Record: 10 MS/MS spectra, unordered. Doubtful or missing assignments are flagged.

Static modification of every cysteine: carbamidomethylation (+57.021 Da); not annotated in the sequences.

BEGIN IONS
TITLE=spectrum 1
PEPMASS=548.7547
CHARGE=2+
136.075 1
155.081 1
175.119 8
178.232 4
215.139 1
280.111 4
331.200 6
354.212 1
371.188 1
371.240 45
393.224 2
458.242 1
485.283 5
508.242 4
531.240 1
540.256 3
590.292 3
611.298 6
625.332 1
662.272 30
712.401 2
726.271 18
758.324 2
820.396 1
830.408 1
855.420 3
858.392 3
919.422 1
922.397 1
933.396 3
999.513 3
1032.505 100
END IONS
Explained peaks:
175.119,y(1) +R
371.240,y(3) +PV
726.271,b(5)
922.397,b(7) +PV
354.212,y(3)-NH3
625.332,y(5)-NH3
662.272,b(5)-CH4SO
858.392,b(7)-CH4SO
280.111,a(2)
Match: CFM(ox)RDPVR (prob. 0.80)

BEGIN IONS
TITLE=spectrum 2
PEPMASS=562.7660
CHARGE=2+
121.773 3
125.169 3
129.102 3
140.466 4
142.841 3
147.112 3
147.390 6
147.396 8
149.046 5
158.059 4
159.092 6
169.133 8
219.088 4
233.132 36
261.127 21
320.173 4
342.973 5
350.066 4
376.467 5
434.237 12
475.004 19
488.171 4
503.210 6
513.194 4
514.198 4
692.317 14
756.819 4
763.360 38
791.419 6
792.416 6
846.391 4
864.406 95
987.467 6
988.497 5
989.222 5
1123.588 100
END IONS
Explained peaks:
434.237,y(4)
692.317,y(6) +EE
763.360,y(7) +A
864.406,y(8) +T
261.127,b(2) +M(ox)L
846.391,y(8)-H2O
233.132,a(2)
Match: M(ox)LTAEESATR (prob. 0.90)
Calculated mass: 1123.5179 Da | Mass error: -0.4 ppm

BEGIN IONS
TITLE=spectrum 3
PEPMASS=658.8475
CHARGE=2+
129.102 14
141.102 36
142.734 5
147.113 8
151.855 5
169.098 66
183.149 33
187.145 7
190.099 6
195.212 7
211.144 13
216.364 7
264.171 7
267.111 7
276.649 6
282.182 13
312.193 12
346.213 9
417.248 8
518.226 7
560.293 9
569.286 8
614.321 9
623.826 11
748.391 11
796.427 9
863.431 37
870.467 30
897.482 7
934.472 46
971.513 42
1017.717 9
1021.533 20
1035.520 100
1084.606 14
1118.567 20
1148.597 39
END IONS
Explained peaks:
147.113,y(1) +K
346.213,y(3) +QA
417.248,y(4) +A
748.391,y(7) +AM(ox)L
863.431,y(8) +D
934.472,y(9) +A
1035.520,y(10) +T
1148.597,y(11) +L
169.098,b(2) +AP
282.182,b(3) +L
569.286,b(6) +TAD
129.102,y(1)-H2O
870.467,y(9)-CH4SO
971.513,y(10)-CH4SO
1084.606,y(11)-CH4SO
614.321,y(12)-H2O++
264.171,b(3)-H2O
141.102,a(2)
183.149,int(PL-CO)
211.144,int(PL)
312.193,int(PLT)
Match: APLTADAM(ox)LAQAK (prob. 0.99)
Calculated mass: 1315.6806 Da | Mass error: -0.1 ppm | From protein: Uncharacterized protein LOC113492378 (LOC113492378, A0A7E5VBJ9) | Location: 116-128

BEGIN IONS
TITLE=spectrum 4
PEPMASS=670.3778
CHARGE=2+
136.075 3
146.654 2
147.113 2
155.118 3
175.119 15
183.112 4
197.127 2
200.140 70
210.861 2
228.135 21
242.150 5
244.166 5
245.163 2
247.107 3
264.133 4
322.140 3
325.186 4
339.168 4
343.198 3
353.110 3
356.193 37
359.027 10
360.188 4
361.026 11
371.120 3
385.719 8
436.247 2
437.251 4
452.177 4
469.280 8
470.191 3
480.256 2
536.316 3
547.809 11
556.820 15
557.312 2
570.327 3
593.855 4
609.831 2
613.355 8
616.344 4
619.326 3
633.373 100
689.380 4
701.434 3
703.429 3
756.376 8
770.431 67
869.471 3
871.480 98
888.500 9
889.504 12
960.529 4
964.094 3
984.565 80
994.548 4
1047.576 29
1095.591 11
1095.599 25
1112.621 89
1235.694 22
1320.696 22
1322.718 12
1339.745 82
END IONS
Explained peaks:
175.119,y(1) +R
437.251,y(3) +YV
536.316,y(4) +V
633.373,y(5) +P
770.431,y(6) +H
385.719,y(6)++
871.480,y(7) +T
436.247,y(7)++
984.565,y(8) +L
1112.621,y(9) +Q
556.820,y(9)++
613.355,y(10)++ +I
228.135,b(2) +NI
356.193,b(3) +Q
469.280,b(4) +L
570.327,b(5) +T
616.344,y(5)-NH3
1095.591,y(9)-NH3
547.809,y(9)-H2O++
339.168,b(3)-NH3
689.380,b(6)-H2O
200.140,a(2)
1339.745,precursor
197.127,int(PV)
242.150,int(IQ)
325.186,int(QLT-H2O)
343.198,int(QLT)
480.256,int(QLTH)
136.075,imm(Y)
Match: NIQLTHPVYVR (prob. 0.99)
Calculated mass: 1338.7408 Da | Mass error: +0.2 ppm

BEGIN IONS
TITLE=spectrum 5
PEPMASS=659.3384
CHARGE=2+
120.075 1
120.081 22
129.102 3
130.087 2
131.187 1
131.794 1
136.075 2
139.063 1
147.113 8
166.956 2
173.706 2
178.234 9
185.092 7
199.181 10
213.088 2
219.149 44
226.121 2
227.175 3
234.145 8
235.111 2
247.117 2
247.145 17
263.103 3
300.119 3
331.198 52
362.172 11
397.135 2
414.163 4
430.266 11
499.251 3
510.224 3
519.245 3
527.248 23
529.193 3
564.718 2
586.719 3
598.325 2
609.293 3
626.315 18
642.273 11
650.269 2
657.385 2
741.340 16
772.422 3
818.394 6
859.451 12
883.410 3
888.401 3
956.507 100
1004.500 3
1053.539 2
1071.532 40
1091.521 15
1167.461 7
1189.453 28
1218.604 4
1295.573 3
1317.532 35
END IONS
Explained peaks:
147.113,y(1) +K
234.145,y(2) +S
331.198,y(3) +P
430.266,y(4) +V
772.422,y(7) +DNI
859.451,y(8) +S
956.507,y(9) +P
1071.532,y(10) +D
1218.604,y(11) +F
247.145,b(2) +VF
362.172,b(3) +D
129.102,y(1)-H2O
130.087,y(1)-NH3
219.149,a(2)
185.092,int(PS)
213.088,int(DP)
263.103,int(FD)
300.119,int(DPS)
414.163,int(PSDN)
527.248,int(PSDNI)
626.315,int(PSDNIV)
120.081,imm(F)
Match: VFDPSDNIVPSK (prob. 0.99)
Calculated mass: 1316.6612 Da | Mass error: +0.8 ppm | From protein: Histone acetyltransferase KAT6B-like (LOC113502405, A0A7E5WGE6) | Location: 236-247

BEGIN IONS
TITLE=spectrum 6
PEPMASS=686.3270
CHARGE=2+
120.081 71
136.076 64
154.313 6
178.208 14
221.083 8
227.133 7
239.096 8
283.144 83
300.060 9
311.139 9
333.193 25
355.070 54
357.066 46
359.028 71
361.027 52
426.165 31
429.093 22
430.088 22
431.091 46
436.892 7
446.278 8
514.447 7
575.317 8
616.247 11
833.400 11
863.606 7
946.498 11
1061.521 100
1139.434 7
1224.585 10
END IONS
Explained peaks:
333.193,y(2) +WK
446.278,y(3) +L
575.317,y(4) +E
833.400,y(6) +EE
946.498,y(7) +L
1061.521,y(8) +D
1224.585,y(9) +Y
311.139,b(2) +FY
426.165,b(3) +D
283.144,a(2)
120.081,imm(F)
136.076,imm(Y)
Match: FYDLEEELWK (prob. 0.99)
Calculated mass: 1370.6394 Da | Mass error: +0.0 ppm | From protein: Uncharacterized protein LOC113498483 isoform X4 (LOC113498483, A0A7E5W1A3) | Location: 28-37

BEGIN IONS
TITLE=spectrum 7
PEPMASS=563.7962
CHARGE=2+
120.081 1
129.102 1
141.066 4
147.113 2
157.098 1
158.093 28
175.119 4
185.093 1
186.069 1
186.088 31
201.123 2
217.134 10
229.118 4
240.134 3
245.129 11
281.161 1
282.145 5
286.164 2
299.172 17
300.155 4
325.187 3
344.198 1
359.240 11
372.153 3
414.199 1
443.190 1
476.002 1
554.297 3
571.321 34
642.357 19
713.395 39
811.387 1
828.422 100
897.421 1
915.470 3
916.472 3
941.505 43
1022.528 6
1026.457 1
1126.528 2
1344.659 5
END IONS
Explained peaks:
175.119,y(1) +R
359.240,y(3) +AL
571.321,y(5) +PD
286.164,y(5)++
642.357,y(6) +A
713.395,y(7) +A
828.422,y(8) +D
941.505,y(9) +I
186.088,b(2) +NA
299.172,b(3) +I
414.199,b(4) +D
554.297,y(5)-NH3
811.387,y(8)-NH3
281.161,b(3)-H2O
282.145,b(3)-NH3
158.093,a(2)
201.123,int(ID-CO)
229.118,int(ID)
240.134,int(AAP)
300.155,int(AID)
Match: NAIDAAPDALR (prob. 0.99)
Calculated mass: 1125.5778 Da | Mass error: +0.0 ppm

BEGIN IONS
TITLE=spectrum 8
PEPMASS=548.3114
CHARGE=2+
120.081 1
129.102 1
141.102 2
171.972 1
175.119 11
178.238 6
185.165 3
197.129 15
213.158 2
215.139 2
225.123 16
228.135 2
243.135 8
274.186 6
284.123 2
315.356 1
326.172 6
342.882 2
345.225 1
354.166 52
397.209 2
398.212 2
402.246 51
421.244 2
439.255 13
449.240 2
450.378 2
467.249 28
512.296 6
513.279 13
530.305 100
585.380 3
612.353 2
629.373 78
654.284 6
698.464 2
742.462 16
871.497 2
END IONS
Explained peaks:
175.119,y(1) +R
274.186,y(2) +V
345.225,y(3) +A
402.246,y(4) +G
530.305,y(5) +Q
629.373,y(6) +V
742.462,y(7) +L
871.497,y(8) +E
225.123,b(2) +(pyro)-QL
354.166,b(3) +E
467.249,b(4) +L
513.279,y(5)-NH3
612.353,y(6)-NH3
449.240,b(4)-H2O
197.129,a(2)
326.172,a(3)
439.255,a(4)
185.165,int(LV-CO)
213.158,int(LV)
215.139,int(LE-CO)
228.135,int(VQ)
243.135,int(LE)
Match: (pyro)-QLELVQGAVR (prob. 0.99)
Calculated mass: 1094.6084 Da | Mass error: -0.1 ppm

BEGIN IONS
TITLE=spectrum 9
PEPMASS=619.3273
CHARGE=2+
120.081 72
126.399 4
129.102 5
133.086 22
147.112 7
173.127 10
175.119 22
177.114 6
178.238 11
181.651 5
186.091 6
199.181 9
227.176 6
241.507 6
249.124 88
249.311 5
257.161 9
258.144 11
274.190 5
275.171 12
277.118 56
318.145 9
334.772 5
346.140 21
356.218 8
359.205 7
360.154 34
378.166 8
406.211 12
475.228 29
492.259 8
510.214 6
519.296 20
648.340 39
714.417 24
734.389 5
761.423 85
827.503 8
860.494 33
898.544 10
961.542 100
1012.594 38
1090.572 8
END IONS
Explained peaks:
147.112,y(1) +K
275.171,y(2) +Q
406.211,y(3) +M
519.296,y(4) +L
648.340,y(5) +E
761.423,y(6) +L
860.494,y(7) +V
961.542,y(8) +T
1090.572,y(9) +E
277.118,b(2) +FE
378.166,b(3) +T
129.102,y(1)-H2O
257.161,y(2)-H2O
258.144,y(2)-NH3
360.154,b(3)-H2O
249.124,a(2)
356.218,int(LEL)
120.081,imm(F)
Match: FETVLELMQK (prob. 0.99)
Calculated mass: 1236.6424 Da | Mass error: -1.9 ppm | From protein: Peroxin-19 (LOC113502380, A0A7E5WH76) | Location: 249-258

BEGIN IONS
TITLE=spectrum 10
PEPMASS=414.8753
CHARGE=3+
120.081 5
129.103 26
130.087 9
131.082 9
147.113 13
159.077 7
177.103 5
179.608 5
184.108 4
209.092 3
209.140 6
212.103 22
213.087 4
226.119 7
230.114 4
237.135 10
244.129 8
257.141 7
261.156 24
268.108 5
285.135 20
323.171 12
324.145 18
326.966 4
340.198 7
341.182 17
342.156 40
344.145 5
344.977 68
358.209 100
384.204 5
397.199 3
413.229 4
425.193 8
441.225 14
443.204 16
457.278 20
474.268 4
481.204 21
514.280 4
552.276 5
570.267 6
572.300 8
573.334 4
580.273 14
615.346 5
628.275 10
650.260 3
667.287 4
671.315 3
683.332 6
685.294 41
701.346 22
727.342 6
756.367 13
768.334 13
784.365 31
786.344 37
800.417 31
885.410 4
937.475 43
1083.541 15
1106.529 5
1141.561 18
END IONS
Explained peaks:
147.113,y(1) +K
261.156,y(2) +N
131.082,y(2)++
358.209,y(3) +P
179.608,y(3)++
457.278,y(4) +V
572.300,y(5) +D
701.346,y(6) +E
800.417,y(7) +V
937.475,y(8) +H
1141.561,y(10) +GF
159.077,b(2) +TG
443.204,b(4) +FH
671.315,b(6) +VE
786.344,b(7) +D
885.410,b(8) +V
129.103,y(1)-H2O
130.087,y(1)-NH3
244.129,y(2)-NH3
340.198,y(3)-H2O
341.182,y(3)-NH3
683.332,y(6)-H2O
425.193,b(4)-H2O
768.334,b(7)-H2O
184.108,int(PN-CO)
209.140,int(HV-CO)
212.103,int(PN)
237.135,int(HV)
257.141,int(FH-CO)
285.135,int(FH)
342.156,int(GFH)
344.145,int(VED)
384.204,int(FHV)
441.225,int(GFHV)
481.204,int(HVED)
120.081,imm(F)
Match: TGFHVEDVPNK (prob. 0.99)
Calculated mass: 1241.6041 Da | Mass error: +0.0 ppm | From protein: Methanethiol oxidase (LOC113496966, A0A7E5VV14) | Location: 208-218

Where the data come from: The study covers Spodoptera frugiperda and Trichoplusia ni. Proteins were digested with trypsin. Fragment m/z values are singly charged equivalents where a charge could be assigned, and as recorded otherwise.